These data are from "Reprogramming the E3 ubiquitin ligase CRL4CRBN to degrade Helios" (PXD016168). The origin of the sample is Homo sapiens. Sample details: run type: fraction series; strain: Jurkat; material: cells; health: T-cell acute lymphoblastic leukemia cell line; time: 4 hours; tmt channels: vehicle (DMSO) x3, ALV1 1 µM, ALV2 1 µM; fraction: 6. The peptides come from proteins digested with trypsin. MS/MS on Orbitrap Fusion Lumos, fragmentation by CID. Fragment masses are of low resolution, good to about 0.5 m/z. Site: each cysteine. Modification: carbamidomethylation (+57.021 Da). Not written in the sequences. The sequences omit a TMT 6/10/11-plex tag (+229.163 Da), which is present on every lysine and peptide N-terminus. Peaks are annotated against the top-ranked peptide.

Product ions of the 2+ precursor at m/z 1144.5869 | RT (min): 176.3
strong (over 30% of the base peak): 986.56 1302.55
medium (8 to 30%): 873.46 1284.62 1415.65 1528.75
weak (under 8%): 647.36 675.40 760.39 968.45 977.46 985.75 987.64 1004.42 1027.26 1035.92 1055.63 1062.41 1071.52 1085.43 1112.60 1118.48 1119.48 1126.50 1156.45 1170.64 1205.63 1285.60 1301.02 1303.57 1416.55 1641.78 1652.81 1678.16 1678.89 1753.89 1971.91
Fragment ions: 647.36 b4, 760.39 b5, 873.46 b6, 968.45 b7-H2O, 986.56 b7, 987.64 b7+i, 1004.42 y10, 1170.64 b9, 1284.62 b10, 1302.55 y13, 1303.57 y13+i, 1415.65 y14, 1416.55 y14+i, 1528.75 y15, 1652.81 b14, 1753.89 b15
Leading candidate: DSNTILLPSNPGDVTSMVAQ
Certainty: confident
Modified residues: only the fixed ones
Monoisotopic mass: 2287.1569 Da
Matched intensity: 87%
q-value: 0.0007
Source protein: Stomatin-like protein 2, mitochondrial (STOML2, Q9UJZ1)
Organism: Homo sapiens
Cleavage: one end was not made by the enzyme
Order not fixed by the main ion series: D1-T4, P8-S9, P11-V14, S16-Q20